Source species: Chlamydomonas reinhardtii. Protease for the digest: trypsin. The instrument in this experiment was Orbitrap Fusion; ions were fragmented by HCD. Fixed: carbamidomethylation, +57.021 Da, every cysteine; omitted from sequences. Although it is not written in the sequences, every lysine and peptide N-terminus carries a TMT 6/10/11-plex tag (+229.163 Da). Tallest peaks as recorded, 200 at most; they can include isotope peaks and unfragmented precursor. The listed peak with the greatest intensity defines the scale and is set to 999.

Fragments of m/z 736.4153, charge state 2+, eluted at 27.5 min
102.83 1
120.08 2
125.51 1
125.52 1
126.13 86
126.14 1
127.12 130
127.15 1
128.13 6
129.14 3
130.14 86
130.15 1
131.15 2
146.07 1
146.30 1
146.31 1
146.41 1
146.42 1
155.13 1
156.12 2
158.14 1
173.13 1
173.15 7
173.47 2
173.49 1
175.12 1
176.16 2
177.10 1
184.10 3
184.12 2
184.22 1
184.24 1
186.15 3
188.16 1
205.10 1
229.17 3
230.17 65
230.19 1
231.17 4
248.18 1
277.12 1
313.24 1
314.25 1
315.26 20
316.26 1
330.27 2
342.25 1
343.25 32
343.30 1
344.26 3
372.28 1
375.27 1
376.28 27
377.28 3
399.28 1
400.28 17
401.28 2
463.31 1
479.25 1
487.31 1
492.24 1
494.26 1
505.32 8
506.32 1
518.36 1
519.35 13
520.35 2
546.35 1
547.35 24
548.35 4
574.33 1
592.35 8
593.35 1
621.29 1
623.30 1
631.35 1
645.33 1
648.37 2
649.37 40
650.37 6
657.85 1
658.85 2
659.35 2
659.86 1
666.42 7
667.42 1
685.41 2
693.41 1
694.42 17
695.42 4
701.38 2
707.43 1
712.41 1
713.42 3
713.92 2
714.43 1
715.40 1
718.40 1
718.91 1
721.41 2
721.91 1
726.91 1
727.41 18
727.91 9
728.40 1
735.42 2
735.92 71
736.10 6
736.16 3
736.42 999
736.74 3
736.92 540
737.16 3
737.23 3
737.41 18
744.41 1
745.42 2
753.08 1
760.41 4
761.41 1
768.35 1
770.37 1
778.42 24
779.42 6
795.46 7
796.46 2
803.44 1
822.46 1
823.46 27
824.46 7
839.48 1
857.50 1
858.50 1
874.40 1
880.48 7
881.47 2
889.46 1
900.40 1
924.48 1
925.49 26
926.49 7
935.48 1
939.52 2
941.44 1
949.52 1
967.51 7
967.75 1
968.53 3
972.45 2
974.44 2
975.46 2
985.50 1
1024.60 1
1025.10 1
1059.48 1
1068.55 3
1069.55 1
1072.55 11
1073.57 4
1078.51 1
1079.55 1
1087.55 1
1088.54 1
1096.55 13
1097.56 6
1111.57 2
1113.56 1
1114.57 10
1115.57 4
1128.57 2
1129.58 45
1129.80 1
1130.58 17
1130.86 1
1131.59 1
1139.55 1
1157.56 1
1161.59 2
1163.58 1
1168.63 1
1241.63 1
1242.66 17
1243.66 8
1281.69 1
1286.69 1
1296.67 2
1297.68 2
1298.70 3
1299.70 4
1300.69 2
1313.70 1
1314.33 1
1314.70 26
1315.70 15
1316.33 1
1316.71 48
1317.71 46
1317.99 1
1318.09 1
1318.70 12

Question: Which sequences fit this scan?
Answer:
#1 LGFFEGSEK	99%

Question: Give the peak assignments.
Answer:
ion	m/z
precursor++	736.42
precursor++ isotope	736.92
tag reporter	127.12
tag reporter	130.14
tag reporter	126.13
whole tag	230.17
y8	1129.58
y4	649.37
b1	343.25
y1	376.28
b5	823.46
y6	925.49
b3	547.35
y5	778.42
a1	315.26
precursor++ 2nd isotope	737.41
precursor-H2O++	727.41
y8 isotope	1130.58
b4	694.42
b2	400.28
b8	1096.55
a3	519.35
y7	1072.55
precursor-H2O++ isotope	727.91
y3	592.35
y2	505.32
y6 isotope	926.49
b5 isotope	824.46
b7	967.51
b6	880.48
a4	666.42
a5	795.46
y4 isotope	650.37
y5 isotope	779.42
tag reporter	128.13
b8 isotope	1097.56
b4 isotope	695.42
y5-H2O	760.41
whole tag isotope	231.17
y7 isotope	1073.57
b3 isotope	548.35
a8	1068.55
tag reporter	129.14
b7 isotope	968.53
y1 isotope	377.28
b1 isotope	344.26
b2 isotope	401.28
tag reporter	131.15
imm F	120.08
a5 isotope	796.46
y8-H2O	1111.57
a1 isotope	316.26
a8 isotope	1069.55
a2	372.28
y3 isotope	593.35
tag reporter	126.14
y5-H2O isotope	761.41
y2 isotope	506.32
y2-H2O	487.31
internal FE	277.12

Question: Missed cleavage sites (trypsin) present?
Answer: The peptide contains none.